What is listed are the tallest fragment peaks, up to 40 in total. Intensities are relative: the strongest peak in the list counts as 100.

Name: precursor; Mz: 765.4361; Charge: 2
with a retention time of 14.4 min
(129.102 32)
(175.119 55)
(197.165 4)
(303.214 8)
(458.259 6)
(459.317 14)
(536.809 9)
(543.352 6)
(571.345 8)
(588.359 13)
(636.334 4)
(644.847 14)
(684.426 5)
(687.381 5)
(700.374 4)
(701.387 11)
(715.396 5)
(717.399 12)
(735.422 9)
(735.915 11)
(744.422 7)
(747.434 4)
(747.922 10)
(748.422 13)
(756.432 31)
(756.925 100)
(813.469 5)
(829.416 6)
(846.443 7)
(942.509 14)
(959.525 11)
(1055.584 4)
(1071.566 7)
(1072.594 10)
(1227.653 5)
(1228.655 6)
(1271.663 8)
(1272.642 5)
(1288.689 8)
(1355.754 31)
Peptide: KLSEILEEERKR (prob. 0.99)
Modifications: none
Formula: C65H116N20O22
Monoisotopic mass: 1528.8573 Da
Intensity explained: 78%
Cleavages seen: 10 of 11
Protein match: RNA polymerase sigma factor SigA (sigA, B2UM02)
Peaks accounted for: 175.119 y1; 303.214 y2; 458.259 b4; 459.317 y3; 536.809 y8++; 543.352 a5; 571.345 b5; 588.359 y4; 636.334 y10-NH3++; 644.847 y10++; 684.426 b6; 700.374 y5-NH3; 701.387 y11++; 717.399 y5; 756.432 precursor-H2O++; 756.925 precursor-NH3++; 813.469 b7; 829.416 y6-NH3; 846.443 y6; 942.509 b8; 959.525 y7; 1055.584 y8-NH3; 1071.566 b9; 1227.653 b10; 1228.655 b10 13C; 1271.663 y10-NH3; 1288.689 y10; 1355.754 b11

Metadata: Sample source (organism): Akkermansia muciniphila ATCC BAA-835. The sample: strain: MucT (ATCC BAA-835); material: cells; medium: basal medium; treatment: vehicle control; time: 21 h. Protease for the digest: trypsin. Instrument and fragmentation method: Orbitrap Exploris 480, HCD.